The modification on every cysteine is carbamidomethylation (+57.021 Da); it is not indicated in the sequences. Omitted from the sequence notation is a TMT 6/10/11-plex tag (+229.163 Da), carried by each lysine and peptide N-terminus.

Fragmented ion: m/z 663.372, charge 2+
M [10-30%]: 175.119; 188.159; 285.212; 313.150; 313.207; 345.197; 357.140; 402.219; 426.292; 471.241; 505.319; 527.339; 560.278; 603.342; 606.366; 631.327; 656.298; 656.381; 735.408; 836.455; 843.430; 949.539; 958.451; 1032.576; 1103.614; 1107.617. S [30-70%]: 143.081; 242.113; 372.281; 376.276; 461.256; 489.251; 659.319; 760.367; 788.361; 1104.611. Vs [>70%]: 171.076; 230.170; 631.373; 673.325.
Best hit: M(+15.99)ITETEK (90%)
Mods: oxidation on M1; Calculated monoisotopic mass: 1324.7314 Da; Matched intensity: 31%; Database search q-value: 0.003; Residues the ladder does not order: none
Ion assignments:
230.170	cleaved tag
376.276	y1
426.292	b2-CH4SO
505.319	y2
527.339	b3-CH4SO
606.366	y3
631.373	parent-CH4SO++
656.381	b4-CH4SO
735.408	y4
836.455	y5
949.539	y6

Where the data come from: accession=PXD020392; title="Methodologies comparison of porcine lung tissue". The sample comes from Sus scrofa domesticus. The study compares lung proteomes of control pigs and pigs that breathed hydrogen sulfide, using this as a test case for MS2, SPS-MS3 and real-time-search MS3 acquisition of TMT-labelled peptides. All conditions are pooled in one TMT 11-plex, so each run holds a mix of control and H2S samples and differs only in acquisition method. Recorded for this sample: material: lung tissue; tmt mix: control and hydrogen sulfide inhalation lung samples; fraction: fraction 4. Enzymatic digestion was performed using trypsin. Data were collected with HCD fragmentation on Orbitrap Fusion Lumos.